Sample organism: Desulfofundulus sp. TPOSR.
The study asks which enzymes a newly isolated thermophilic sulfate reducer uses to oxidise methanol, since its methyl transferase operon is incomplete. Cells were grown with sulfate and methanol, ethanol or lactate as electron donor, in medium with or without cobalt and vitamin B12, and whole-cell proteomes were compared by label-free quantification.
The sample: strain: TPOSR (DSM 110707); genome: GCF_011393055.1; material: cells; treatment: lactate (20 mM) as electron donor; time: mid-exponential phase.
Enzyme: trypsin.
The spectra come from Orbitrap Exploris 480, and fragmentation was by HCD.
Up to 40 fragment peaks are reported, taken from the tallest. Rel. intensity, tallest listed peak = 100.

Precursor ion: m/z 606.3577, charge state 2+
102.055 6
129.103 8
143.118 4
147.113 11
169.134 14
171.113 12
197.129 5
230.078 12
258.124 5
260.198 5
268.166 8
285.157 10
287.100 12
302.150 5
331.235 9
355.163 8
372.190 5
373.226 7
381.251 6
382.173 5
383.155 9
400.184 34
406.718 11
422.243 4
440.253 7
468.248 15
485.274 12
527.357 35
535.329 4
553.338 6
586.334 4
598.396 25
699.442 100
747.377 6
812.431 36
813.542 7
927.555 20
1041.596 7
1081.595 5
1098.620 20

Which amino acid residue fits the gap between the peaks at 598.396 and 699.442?
Observed 101.046, residue mass 101.048, matched to threonine (T).

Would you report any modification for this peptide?
No, nothing to report.

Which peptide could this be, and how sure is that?
LGNDITAPVAIK - 99%

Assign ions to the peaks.
y(1)-H2O (129.103) | a(2) (143.118) | y(1) (147.113) | PV-CO internal (169.134) | b(2) (171.113) | PV internal (197.129) | ND internal (230.078) | y(2) (260.198) | APV internal (268.166) | b(3) (285.157) | GND internal (287.100) | y(3) (331.235) | a(4) (372.190) | PVAI internal (381.251) | b(4)-H2O (382.173) | b(4)-NH3 (383.155) | b(4) (400.184) | y(5) (527.357) | y(6) (598.396) | y(7) (699.442) | y(9) (927.555) | y(10) (1041.596) | y(11)-NH3 (1081.595) | y(11) (1098.620)

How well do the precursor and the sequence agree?
The m/z should be 606.3533 in theory, so the error is +7.2 ppm.

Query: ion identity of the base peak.
mz=699.442; ion=y(7); description=the last 7 residues (TAPVAIK), charge 1+

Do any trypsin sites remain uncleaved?
None present.

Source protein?
3-isopropylmalate dehydratase large subunit (leuC, A0A6N7INW7, Desulfofundulus thermobenzoicus), residues 33 to 44; it is shared, with other genes numbering 1.